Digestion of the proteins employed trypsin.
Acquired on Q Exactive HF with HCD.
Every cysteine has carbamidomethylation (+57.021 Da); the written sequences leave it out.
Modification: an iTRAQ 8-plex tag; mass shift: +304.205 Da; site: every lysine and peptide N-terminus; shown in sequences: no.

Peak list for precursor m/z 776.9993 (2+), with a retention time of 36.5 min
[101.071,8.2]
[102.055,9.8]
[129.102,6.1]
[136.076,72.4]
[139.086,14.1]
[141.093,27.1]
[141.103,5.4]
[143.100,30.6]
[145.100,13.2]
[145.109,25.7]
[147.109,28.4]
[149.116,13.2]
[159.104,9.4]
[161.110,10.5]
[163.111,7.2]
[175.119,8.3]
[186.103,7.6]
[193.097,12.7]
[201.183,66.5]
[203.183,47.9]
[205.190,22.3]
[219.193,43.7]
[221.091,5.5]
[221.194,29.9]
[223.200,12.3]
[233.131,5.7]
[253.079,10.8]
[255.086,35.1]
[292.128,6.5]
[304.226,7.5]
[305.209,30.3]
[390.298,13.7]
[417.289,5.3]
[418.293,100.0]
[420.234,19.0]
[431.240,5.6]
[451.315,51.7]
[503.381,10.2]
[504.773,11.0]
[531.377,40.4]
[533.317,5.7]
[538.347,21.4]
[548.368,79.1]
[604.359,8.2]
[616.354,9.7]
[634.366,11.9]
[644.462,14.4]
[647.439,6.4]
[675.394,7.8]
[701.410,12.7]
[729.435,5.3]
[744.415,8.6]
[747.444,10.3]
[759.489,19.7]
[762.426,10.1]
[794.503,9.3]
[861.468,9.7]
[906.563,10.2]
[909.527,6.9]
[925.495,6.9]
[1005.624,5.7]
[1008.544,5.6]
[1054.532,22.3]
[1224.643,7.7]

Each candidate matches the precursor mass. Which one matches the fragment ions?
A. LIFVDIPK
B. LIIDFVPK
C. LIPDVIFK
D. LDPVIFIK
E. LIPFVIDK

Chosen: B (LIIDFVPK). Ion matches (b and y): 5 for A, 11 for B, 3 for C, 4 for D and 3 for E.

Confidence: 99%
Peak identities:
whole tag 305.209
a1 390.298
b1 418.293
y1 451.315
a2 503.381
b2 531.377
y2 548.368
b3 644.462
y3 647.439
b4 759.489
y4 794.503
b5 906.563
y5 909.527
b6 1005.624